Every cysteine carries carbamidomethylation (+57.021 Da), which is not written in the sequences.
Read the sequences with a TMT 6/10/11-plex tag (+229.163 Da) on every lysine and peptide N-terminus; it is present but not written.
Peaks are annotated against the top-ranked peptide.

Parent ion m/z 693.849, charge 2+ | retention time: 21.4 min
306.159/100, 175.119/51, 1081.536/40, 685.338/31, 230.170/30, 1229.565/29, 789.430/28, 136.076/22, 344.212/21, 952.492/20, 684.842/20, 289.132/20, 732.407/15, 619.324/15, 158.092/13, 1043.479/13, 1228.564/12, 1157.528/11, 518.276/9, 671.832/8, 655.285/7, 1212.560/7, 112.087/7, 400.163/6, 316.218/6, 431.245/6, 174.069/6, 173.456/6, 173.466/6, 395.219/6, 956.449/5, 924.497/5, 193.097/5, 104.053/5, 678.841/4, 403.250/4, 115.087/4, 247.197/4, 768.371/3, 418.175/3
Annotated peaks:
- 306.159: y2
- 175.119: y1
- 1081.536: b8
- 685.338: prec-NH3++
- 230.170: cleaved tag
- 789.430: b6
- 136.076: imm. Y
- 344.212: b1
- 952.492: b7
- 684.842: prec-H2O++
- 289.132: y2-NH3
- 732.407: b5
- 619.324: b4
- 158.092: y1-NH3
- 1043.479: y9
- 518.276: b3
- 655.285: y5
- 112.087: imm. R-NH3
- 316.218: a1
- 431.245: b2
- 956.449: y8
- 924.497: a7
- 104.053: imm. M
- 403.250: a2
- 768.371: y6
- 418.175: y3-NH3
Putative IDs:
1. NSSTLGYEMR: confident, 99%
Molecular formula: C55[13C]4H96N15[15N]O20S | Calculated monoisotopic mass: 1385.6812 Da | Observed mass: 1385.683 Da | Residues whose order the peaks leave open: none

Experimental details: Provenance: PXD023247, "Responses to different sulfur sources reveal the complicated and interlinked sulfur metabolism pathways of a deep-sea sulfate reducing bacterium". Organism of origin: Oceanidesulfovibrio marinus. Conditions of this sample: run type: fraction series; strain: CS1; material: cells. Proteins were subjected to digestion with trypsin. Run on Q Exactive Plus, fragmented with HCD.